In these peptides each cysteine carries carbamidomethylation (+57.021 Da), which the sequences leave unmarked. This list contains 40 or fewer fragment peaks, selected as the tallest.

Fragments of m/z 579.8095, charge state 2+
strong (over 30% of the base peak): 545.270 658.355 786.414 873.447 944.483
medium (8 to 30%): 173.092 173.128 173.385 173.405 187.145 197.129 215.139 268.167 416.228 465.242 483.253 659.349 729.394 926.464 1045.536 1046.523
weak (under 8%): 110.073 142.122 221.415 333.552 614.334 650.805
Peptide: LTASGAIESRPG
Certainty: 0.99
Other possibilities: none
Modified residues: none; Error: +0.3 ppm; Intensity explained: 78%; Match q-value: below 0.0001; From protein: Trigger factor (tig, A0A0D8FY46); Measured neutral mass: 1157.604 Da; Specificity: one end was not made by the enzyme; Order not fixed by the main ion series: S9-R10, P11-G12
Marked peaks:
y2: 173.092
a2: 187.145
b2-H2O: 197.129
b2: 215.139
b3-H2O: 268.167
y4: 416.228
y5: 545.270
y6: 658.355
y7: 729.394
y8: 786.414
y9: 873.447
y10: 944.483
y11: 1045.536

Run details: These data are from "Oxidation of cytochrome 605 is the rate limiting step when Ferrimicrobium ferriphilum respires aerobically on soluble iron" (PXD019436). Sample species: Ferrimicrobium acidiphilum DSM 19497. Protease: trypsin. Peptides were fragmented with HCD and the spectra were recorded on Orbitrap Fusion.